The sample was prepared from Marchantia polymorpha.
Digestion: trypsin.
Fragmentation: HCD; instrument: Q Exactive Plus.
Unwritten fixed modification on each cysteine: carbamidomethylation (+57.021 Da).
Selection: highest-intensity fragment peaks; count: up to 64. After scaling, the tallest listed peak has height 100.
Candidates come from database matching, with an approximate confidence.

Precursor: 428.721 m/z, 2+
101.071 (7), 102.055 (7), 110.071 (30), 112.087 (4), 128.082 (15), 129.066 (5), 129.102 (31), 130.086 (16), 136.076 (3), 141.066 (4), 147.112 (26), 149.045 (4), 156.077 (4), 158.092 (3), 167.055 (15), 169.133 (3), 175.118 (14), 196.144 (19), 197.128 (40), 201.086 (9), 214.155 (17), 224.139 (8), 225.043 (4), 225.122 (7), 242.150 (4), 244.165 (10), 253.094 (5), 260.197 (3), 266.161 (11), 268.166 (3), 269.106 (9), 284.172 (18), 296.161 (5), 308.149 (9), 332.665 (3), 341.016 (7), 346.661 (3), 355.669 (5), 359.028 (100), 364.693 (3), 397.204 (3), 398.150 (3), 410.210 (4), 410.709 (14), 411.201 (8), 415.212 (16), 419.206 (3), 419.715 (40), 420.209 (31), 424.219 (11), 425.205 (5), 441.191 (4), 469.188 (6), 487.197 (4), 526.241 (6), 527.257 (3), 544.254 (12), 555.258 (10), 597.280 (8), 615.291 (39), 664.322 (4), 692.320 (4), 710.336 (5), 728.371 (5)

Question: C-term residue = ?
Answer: Residue: lysine (K).

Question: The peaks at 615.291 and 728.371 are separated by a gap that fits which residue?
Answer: With a residue mass of 113.084, leucine or isoleucine (L/I) matches the gap of 113.080.

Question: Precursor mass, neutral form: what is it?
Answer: Evaluating 2 × (m/z − 1.00728) gives 855.427 Da.

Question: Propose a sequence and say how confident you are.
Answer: QLAEMHK
Posterior probability: 0.99

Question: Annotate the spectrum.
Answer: y(1) at 147.112, y(2) at 284.172, y(3) at 415.212, y(4) at 544.254, y(5) at 615.291, y(5)++ at 308.149, y(6) at 728.371, y(6)++ at 364.693, b(2) at 242.150, b(6)++ at 355.669, y(1)-H2O at 129.102, y(1)-NH3 at 130.086, y(2)-H2O at 266.161, y(3)-H2O at 397.204, y(4)-H2O at 526.241, y(5)-H2O at 597.280, b(2)-H2O at 224.139, b(2)-NH3 at 225.122, b(3)-NH3 at 296.161, b(4)-H2O at 424.219, b(4)-NH3 at 425.205, b(5)-H2O at 555.258, b(6)-H2O at 692.320, b(6)-H2O++ at 346.661, a(1) at 101.071, a(2) at 214.155, precursor-H2O++ at 419.715, precursor-NH3++ at 420.209, internal-AE at 201.086, internal-MH at 269.106, internal-EMH at 398.150, internal-AEMH at 469.188, Imm-E at 102.055, Imm-H at 110.071

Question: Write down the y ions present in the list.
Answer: y1, y2, y3, y4, y5 and y6.